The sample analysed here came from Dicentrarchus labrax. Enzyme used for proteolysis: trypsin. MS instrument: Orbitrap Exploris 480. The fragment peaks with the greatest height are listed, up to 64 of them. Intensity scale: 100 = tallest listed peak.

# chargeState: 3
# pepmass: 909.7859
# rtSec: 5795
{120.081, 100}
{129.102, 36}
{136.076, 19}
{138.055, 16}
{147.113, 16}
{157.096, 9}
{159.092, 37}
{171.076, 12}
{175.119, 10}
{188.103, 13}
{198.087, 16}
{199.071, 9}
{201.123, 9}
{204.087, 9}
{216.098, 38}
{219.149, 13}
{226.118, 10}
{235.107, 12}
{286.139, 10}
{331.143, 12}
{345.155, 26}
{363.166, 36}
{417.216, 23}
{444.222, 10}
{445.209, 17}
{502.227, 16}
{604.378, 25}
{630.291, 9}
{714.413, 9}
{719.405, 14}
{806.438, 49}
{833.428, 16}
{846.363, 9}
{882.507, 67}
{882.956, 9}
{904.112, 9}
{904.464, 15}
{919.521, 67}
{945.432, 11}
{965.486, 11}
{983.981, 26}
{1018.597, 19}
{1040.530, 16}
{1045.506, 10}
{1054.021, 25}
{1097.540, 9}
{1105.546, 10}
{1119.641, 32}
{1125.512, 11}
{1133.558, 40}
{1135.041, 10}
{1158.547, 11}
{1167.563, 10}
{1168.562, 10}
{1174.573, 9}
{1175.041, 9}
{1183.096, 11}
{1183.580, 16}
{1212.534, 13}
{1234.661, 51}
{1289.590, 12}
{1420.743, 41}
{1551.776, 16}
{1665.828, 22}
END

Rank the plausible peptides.
1) QSFVGEISDVNMWDTVLSDSTIRK, fairly confident, 90%

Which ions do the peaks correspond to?
- 120.081: imm(F)
- 129.102: y1-H2O+
- 147.113: y1+
- 157.096: int. VG
- 159.092: imm(W)
- 188.103: a2+
- 198.087: b2-H2O+
- 199.071: b2-NH3+
- 201.123: int. IS
- 216.098: b2+
- 235.107: int. SF
- 286.139: int. VGE
- 345.155: b3-H2O+
- 363.166: b3+
- 444.222: b4-H2O+
- 445.209: b4-NH3+
- 502.227: b5-NH3+
- 604.378: y5+
- 630.291: b6-H2O+
- 719.405: y6+
- 806.438: y7+
- 833.428: y14++
- 882.956: y15++
- 904.112: precursor-NH3+++
- 919.521: y8+
- 945.432: b9-H2O+
- 983.981: y17++
- 1018.597: y9+
- 1040.530: y18++
- 1119.641: y10+
- 1133.558: y20++
- 1158.547: b11-H2O+
- 1174.573: y21-NH3++
- 1183.096: y21++
- 1234.661: y11+
- 1289.590: b12-H2O+
- 1420.743: y12+
- 1551.776: y13+
- 1665.828: y14+

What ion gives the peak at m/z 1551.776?
The annotation at m/z 1551.776 is y13+, which stands for the last 13 residues (MWDTVLSDSTIRK), charge 1+.

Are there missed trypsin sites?
1 missed, following R23.

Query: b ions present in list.
b2 and b3.

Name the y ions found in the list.
y1, y5, y6, y7, y8, y9, y10, y11, y12, y13, y14, y15, y17, y18, y20 and y21.